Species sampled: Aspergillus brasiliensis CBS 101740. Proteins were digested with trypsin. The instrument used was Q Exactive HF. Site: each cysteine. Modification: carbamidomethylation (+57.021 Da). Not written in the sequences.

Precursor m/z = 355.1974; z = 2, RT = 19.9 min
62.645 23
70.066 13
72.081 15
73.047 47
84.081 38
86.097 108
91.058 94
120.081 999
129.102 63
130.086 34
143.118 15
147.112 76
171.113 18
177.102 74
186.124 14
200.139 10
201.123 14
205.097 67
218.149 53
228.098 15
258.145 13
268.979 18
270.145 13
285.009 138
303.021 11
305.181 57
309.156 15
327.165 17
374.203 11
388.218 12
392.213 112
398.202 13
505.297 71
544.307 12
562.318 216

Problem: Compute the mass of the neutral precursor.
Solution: 708.380 Da, found by subtracting 1.00728 from the m/z and multiplying the difference by 2.

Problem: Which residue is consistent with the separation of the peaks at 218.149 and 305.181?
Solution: The step is 87.032; serine (S) has residue mass 87.032 and matches it.

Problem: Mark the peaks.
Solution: {"imm(K-NH3)": 84.081, "imm(L/I)": 86.097, "imm(F)": 120.081, "y1-H2O": 129.102, "y1-NH3": 130.086, "GL-CO internal": 143.118, "y1": 147.112, "GL internal": 171.113, "a2": 177.102, "y2-H2O": 200.139, "y2-NH3": 201.123, "b2": 205.097, "y2": 218.149, "GLS internal": 258.145, "y3": 305.181, "y4-H2O": 374.203, "y4": 392.213, "y5": 505.297, "y6-H2O": 544.307, "y6": 562.318}

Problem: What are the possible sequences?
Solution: FGLSSAK
How sure: almost certain, 99%

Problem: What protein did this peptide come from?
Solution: Nephrocystin 3-like N-terminal domain-containing protein (ASPBRDRAFT_162737, A0A1L9U5M6), residues 1938 to 1944.